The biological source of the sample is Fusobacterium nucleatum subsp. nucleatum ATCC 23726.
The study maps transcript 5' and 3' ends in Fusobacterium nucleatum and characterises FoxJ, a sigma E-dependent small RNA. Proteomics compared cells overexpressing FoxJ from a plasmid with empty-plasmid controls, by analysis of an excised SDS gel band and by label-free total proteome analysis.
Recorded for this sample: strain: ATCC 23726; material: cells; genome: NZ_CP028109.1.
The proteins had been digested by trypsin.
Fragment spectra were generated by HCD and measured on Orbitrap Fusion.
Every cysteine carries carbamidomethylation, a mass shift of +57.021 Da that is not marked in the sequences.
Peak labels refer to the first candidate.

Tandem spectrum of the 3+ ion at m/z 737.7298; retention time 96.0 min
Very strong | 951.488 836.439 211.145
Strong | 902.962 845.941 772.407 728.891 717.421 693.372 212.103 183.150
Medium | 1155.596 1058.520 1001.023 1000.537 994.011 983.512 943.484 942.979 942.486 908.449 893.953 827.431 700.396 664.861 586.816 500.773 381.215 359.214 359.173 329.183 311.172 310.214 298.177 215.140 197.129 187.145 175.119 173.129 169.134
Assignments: 175.119 (y1 +R), 717.421 (y6), 359.214 (y6++), 1000.537 (y9 +PAD), 500.773 (y9++), 586.816 (y11++ +AT), 664.861 (y13++ +GV), 693.372 (y14++ +G), 728.891 (y15++ +A), 772.407 (y16++ +S), 845.941 (y17++ +F), 902.962 (y18++ +N), 951.488 (y19++ +P), 1001.023 (y20++ +V), 211.145 (b2 +LP), 310.214 (b3 +V), 700.396 (y6-NH3), 983.512 (y9-NH3), 1155.596 (y11-NH3), 893.953 (y18-H2O++), 942.486 (y19-H2O++), 942.979 (y19-NH3++), 183.150 (a2), 169.134 (int PV-CO), 197.129 (int PV), 212.103 (int PN), 311.172 (int VPN), 329.183 (int GVAT), 359.173 (int PNF), 943.484 (y19-NH3++ isotope)
Candidates:
- LPVPNFSAGGVATPADAALMRR (confidence 0.99)
Elemental formula: C97H159N29O28S
Monoisotopic mass: 2210.1630 Da
Intensity explained: 77%
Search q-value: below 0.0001
From protein: Pyridoxal 5'-phosphate synthase subunit PdxS (pdxS, Q8RDP7)
Residues: 193-214
Order taken from the database: L1-P2, G10-V11, A12-T13, P14-D16, A17-R21